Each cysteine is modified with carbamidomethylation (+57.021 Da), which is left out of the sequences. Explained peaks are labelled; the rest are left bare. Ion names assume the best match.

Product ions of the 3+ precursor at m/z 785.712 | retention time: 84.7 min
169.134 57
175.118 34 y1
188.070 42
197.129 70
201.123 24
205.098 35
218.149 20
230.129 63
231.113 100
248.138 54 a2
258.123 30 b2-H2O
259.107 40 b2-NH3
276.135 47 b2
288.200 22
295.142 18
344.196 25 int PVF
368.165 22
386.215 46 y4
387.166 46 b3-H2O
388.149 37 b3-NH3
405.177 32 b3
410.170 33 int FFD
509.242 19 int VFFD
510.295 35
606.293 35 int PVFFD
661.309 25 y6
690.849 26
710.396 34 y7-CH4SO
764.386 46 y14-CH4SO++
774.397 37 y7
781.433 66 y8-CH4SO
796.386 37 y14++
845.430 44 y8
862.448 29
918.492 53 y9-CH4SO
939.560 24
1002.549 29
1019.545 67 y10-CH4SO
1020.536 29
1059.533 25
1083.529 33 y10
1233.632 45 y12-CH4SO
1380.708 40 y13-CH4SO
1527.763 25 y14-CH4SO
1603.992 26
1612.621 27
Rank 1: QFEYPVFFDVTHALQM[+15.9949]PGGR
Est. probability: 90%
Modifications: oxidation on M16; Molecular formula: C109H155N27O30S; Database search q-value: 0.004; Measured neutral mass: 2354.114 Da; Order not fixed by the main ion series: Q1-F2, Y4-V6, F7-V10, T11-H12, Q15-M16, P17-G19

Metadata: Enzymatic digestion was performed using trypsin. Recorded with HCD fragmentation (instrument: Q Exactive).